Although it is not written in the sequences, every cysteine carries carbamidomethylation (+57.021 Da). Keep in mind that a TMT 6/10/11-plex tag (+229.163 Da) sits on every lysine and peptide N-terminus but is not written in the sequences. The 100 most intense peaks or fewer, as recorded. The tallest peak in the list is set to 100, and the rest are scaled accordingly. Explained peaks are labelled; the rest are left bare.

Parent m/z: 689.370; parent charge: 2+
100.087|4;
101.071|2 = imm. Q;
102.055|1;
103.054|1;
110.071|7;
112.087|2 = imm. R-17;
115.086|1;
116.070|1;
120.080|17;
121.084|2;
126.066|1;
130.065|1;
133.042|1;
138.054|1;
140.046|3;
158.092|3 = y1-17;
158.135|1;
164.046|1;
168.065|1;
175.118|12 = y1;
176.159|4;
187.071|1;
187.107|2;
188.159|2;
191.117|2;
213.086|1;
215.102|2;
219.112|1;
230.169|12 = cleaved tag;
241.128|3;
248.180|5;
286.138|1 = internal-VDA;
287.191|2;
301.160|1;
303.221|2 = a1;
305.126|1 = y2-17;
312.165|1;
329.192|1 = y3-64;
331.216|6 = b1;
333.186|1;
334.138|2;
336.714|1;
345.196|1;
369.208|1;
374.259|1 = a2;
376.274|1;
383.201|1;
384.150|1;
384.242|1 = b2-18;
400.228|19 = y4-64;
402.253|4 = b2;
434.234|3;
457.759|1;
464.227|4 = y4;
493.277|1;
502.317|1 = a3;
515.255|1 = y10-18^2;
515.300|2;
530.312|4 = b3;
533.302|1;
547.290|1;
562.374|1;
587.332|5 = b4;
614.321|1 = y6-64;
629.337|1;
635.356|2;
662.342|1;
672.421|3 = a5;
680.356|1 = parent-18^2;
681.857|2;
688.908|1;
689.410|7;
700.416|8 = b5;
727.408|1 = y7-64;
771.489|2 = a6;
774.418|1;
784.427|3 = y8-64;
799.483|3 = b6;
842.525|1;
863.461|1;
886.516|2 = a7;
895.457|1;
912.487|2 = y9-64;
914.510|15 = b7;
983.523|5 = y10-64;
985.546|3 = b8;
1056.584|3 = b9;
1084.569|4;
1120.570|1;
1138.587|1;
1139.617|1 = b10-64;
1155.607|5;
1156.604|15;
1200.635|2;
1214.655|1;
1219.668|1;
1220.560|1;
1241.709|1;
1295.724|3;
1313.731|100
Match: TAQGIVDAAM[+15.9949]R
Reliability: firm
Competing matches: n/a
Elemental formula: C54[13C]4H101N16[15N]O19S; Monoisotopic mass: 1376.7285 Da; Matched intensity: 36%; From protein: protein disulfide-isomerase (NEMVEDRAFT_v1g117546, A7SGL1); Position in protein: 106-116; Organism: Nematostella vectensis; Neutral mass: 1376.725 Da; Residues whose order the peaks leave open: none

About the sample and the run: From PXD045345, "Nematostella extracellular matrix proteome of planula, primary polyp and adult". Sample source (organism): Nematostella vectensis. Digest: trypsin. Data were collected on Q Exactive.